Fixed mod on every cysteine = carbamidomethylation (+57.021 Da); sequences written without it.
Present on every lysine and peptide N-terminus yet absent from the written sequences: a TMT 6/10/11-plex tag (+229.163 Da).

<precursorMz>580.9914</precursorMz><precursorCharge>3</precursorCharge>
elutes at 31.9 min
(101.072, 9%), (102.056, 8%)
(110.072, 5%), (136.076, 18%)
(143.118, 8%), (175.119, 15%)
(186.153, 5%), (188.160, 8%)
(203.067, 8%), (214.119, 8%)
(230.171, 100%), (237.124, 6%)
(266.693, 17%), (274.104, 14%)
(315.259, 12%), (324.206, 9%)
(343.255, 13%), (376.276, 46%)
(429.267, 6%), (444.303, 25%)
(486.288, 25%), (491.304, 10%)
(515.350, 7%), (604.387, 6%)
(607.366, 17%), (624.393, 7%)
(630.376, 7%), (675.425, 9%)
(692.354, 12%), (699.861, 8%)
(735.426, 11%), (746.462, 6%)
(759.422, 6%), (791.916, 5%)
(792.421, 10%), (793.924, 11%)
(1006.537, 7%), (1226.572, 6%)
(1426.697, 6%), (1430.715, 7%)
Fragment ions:
101.072  imm. Q
102.056  imm. E
136.076  imm. Y
230.171  intact tag
266.693  y2^2
315.259  a1
324.206  y3^2
343.255  b1
376.276  y1
444.303  b2
515.350  y2-NH3
607.366  b3
630.376  y3-NH3
699.861  y9^2
735.426  b4
759.422  y4-NH3
1006.537  y6
Call: LTYQTEEDRK (confidence 99%)
PTMs: only the fixed ones
Molecular formula: C70[13C]8H127N17[15N]2O25
Theoretical neutral mass: 1739.9460 Da
Matched intensity: 61%
Measured neutral mass: 1739.952 Da
Peptide ends: one end was not made by the enzyme
Stretches of unproven order: T5-E7

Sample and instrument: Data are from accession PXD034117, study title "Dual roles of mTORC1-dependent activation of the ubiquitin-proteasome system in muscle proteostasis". Origin (species): Mus musculus. Digest: trypsin. Data acquired on Q Exactive HF.